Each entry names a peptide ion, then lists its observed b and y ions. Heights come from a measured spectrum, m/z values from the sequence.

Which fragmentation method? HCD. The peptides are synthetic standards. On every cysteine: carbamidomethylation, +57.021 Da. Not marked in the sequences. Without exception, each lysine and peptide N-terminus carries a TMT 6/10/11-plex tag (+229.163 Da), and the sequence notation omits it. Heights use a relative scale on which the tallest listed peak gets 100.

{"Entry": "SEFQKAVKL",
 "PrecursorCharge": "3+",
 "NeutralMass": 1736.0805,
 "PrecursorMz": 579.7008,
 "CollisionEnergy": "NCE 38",
 "Mz": [1248.735, 1149.667, 1078.630, 1016.723, 803.500, 721.372, 710.950, 659.465, 646.429, 624.871, 593.313, 588.428, 575.337, 572.895, 539.818, 508.865, 489.360, 446.245, 317.202, 132.102],
 "intensity": [8, 5, 3, 4, 4, 29, 48, 71, 86, 84, 41, 61, 100, 44, 74, 36, 90, 93, 50, 3],
 "label": ["b7", "b6", "b5", "y5", "b8++", "b4", "y8++", "y4", "y7++", "b7++", "b3", "y3", "b6++", "y6++", "b5++", "y5++", "y2", "b2", "b1", "y1"]}

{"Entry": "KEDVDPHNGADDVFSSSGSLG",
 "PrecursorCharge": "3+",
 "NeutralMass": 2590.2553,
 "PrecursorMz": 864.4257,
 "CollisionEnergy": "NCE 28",
 "Mz": [1546.677, 1202.077, 1158.561, 1086.534, 1045.593, 1043.018, 999.502, 925.968, 876.434, 831.498, 818.920, 761.407, 741.341, 725.888, 697.377, 640.356, 594.273, 523.300, 507.241, 465.787, 420.209, 416.252, 276.155, 189.123],
 "intensity": [2, 5, 3, 2, 18, 6, 17, 19, 15, 3, 8, 6, 2, 1, 4, 9, 3, 100, 2, 1, 2, 9, 1, 6],
 "label": ["y16", "b19++", "b18++", "b16++", "b5", "b15++", "b14++", "b13++", "b12++", "b3", "b11++", "b10++", "y8", "b9++", "b8++", "b7++", "y7", "b5++", "y6", "b4++", "y5", "b3++", "y3", "y2"]}

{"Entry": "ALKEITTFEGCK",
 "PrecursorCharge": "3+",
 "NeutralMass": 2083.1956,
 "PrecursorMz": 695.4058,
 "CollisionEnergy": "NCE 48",
 "Mz": [1071.534, 1013.676, 970.487, 900.592, 869.439, 771.549, 722.370, 608.389, 593.328, 557.865, 536.306, 507.342, 450.800, 414.291, 376.276, 301.207, 268.657],
 "intensity": [4, 3, 3, 9, 6, 7, 10, 4, 29, 10, 9, 12, 62, 40, 40, 100, 2],
 "label": ["y7", "b5", "y6", "b4", "y5", "b3", "y4", "b7++", "y3", "b6++", "y2", "b5++", "b4++", "b2", "y1", "b1", "y2++"]}

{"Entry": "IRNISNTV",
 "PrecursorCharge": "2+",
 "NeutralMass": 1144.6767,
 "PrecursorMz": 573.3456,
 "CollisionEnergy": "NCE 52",
 "Mz": [927.557, 813.514, 803.437, 726.482, 613.398, 499.355, 464.282, 407.261, 363.745, 343.254, 219.134, 118.086],
 "intensity": [8, 5, 5, 3, 23, 28, 10, 10, 10, 100, 36, 36],
 "label": ["b6", "b5", "y7", "b4", "b3", "b2", "b6++", "b5++", "b4++", "b1", "y2", "y1"]}

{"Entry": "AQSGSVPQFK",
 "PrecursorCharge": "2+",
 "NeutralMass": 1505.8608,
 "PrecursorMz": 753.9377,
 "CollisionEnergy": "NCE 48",
 "Mz": [984.531, 847.524, 759.420, 748.456, 660.351, 651.403, 573.319, 523.344, 516.298, 429.266, 376.276, 301.207],
 "intensity": [2, 1, 14, 50, 100, 11, 56, 40, 26, 55, 46, 87],
 "label": ["b8", "y5", "b6", "y4", "b5", "y3", "b4", "y2", "b3", "b2", "y1", "b1"]}

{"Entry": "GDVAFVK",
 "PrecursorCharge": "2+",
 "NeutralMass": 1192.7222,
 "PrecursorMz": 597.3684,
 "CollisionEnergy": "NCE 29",
 "Mz": [907.545, 818.461, 792.518, 719.393, 693.450, 622.413, 572.324, 501.287, 475.344, 402.219, 376.276, 287.192],
 "intensity": [9, 44, 84, 47, 59, 41, 40, 44, 39, 100, 76, 6],
 "label": ["y6", "b6", "y5", "b5", "y4", "y3", "b4", "b3", "y2", "b2", "y1", "b1"]}

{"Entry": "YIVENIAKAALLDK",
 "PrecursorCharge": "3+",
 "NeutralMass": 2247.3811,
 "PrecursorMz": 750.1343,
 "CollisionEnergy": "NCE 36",
 "Mz": [1287.840, 1216.803, 1032.593, 961.556, 937.064, 928.585, 879.550, 872.043, 859.545, 848.472, 823.008, 822.508, 788.508, 766.466, 757.987, 734.429, 730.948, 717.471, 700.966, 695.429, 644.424, 608.905, 605.386, 604.387, 506.318, 491.303, 393.234, 376.276],
 "intensity": [17, 12, 27, 28, 86, 62, 24, 59, 62, 49, 76, 44, 55, 87, 27, 36, 66, 45, 16, 69, 31, 18, 45, 39, 45, 28, 50, 100],
 "label": ["y8", "y7", "b7", "b6", "b13++", "y13++", "b12++", "y12++", "y6", "b5", "b11++", "y11++", "y5", "b10++", "y10++", "b4", "b9++", "y4", "y9++", "b8++", "y8++", "y7++", "b3", "y3", "b2", "y2", "b1", "y1"]}

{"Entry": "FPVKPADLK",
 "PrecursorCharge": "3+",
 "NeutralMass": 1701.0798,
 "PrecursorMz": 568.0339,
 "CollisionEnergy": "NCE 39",
 "Mz": [1213.734, 1129.734, 930.618, 772.477, 675.424, 663.431, 614.905, 607.371, 604.387, 573.360, 565.371, 549.857, 514.339, 489.360, 474.291, 465.812, 386.742, 377.239, 376.276],
 "intensity": [1, 2, 2, 79, 5, 100, 5, 43, 11, 9, 20, 6, 1, 69, 5, 45, 3, 98, 23],
 "label": ["b7", "y6", "b4", "y5", "y4", "y8++", "y7++", "b7++", "y3", "b3", "y6++", "b6++", "b5++", "y2", "b2", "b4++", "y5++", "b1", "y1"]}

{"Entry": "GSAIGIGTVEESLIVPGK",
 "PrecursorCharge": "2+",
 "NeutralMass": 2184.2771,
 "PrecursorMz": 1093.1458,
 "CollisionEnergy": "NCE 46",
 "Mz": [1330.705, 1243.673, 1114.631, 985.588, 886.520, 785.472, 728.450, 629.418, 615.366, 558.345, 530.350, 445.261, 433.297, 376.276, 374.224, 287.192],
 "intensity": [2, 3, 7, 7, 20, 24, 28, 9, 95, 53, 100, 89, 14, 28, 54, 16],
 "label": ["b12", "b11", "b10", "b9", "b8", "b7", "b6", "y4", "b5", "b4", "y3", "b3", "y2", "y1", "b2", "b1"]}

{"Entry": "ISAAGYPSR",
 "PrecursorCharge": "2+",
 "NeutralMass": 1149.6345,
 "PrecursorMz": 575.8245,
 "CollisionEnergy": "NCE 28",
 "Mz": [976.530, 889.498, 808.395, 792.445, 650.326, 629.382, 579.289, 572.361, 501.323, 430.286, 359.204, 343.254, 262.151, 175.119],
 "intensity": [21, 2, 100, 89, 16, 83, 13, 24, 20, 21, 20, 47, 3, 60],
 "label": ["b8", "b7", "y8", "b6", "y6", "b5", "y5", "b4", "b3", "b2", "y3", "b1", "y2", "y1"]}

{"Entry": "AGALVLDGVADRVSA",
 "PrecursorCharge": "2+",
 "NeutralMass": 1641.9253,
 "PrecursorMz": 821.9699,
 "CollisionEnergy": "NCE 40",
 "Mz": [1342.733, 1285.711, 1214.674, 1101.590, 1025.619, 1002.521, 926.551, 889.437, 869.529, 777.446, 774.410, 754.502, 684.396, 641.418, 618.321, 542.350, 432.257, 429.266, 358.229, 301.207],
 "intensity": [8, 2, 4, 6, 3, 8, 15, 6, 33, 1, 100, 14, 2, 44, 3, 57, 7, 49, 19, 22],
 "label": ["y14", "y13", "y12", "y11", "b9", "y10", "b8", "y9", "b7", "b14++", "y8", "b6", "b12++", "b5", "y6", "b4", "y4", "b3", "b2", "b1"]}